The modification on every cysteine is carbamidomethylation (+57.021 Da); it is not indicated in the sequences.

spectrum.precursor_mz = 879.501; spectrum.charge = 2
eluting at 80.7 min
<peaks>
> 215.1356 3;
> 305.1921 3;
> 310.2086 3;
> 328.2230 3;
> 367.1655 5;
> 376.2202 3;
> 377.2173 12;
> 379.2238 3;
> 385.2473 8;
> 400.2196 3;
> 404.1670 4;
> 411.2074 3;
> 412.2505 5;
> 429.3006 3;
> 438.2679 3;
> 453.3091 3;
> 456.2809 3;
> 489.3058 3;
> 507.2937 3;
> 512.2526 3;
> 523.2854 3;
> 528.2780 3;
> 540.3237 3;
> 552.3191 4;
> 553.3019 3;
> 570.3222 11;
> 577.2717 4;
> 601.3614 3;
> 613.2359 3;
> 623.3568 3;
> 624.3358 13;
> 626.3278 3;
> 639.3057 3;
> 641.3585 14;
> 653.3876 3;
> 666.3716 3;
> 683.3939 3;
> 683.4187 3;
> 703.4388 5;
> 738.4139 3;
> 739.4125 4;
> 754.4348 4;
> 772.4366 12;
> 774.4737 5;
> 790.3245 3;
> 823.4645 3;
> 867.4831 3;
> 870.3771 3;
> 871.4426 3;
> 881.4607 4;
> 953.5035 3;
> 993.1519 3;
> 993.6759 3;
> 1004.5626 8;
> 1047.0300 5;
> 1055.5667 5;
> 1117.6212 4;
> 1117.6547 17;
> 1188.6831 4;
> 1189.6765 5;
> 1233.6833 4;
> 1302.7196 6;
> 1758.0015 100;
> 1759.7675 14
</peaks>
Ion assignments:
- 376.2202: y4
- 489.3058: y5
- 703.4388: y7
- 774.4737: y8
- 1004.5626: y10
- 1117.6547: y11
- 1188.6831: y12
- 1302.7196: y13
- 772.4366: y16++
- 215.1356: b2
- 328.2230: b3
- 385.2473: b4
- 456.2809: b5
- 570.3222: b6
- 641.3585: b7
- 754.4348: b8
- 1055.5667: b11
- 310.2086: b3-H2O
- 438.2679: b5-H2O
- 552.3191: b6-H2O
- 553.3019: b6-NH3
- 623.3568: b7-H2O
- 624.3358: b7-NH3
- 1758.0015: p
- 400.2196: internal NAIT
- 1189.6765: y12 iso1
ID: ITLGANAITEALTIAASK - medium, 70%; alternatively LTLGANAITEALTIAASK - very low, 25%
Leucine and isoleucine cannot be told apart here.
Precursor neutral mass: 1756.987 Da

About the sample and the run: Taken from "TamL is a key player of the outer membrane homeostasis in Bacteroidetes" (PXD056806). Sample source (organism): Flavobacterium johnsoniae. The proteins were cleaved with trypsin. The instrument used was timsTOF Pro.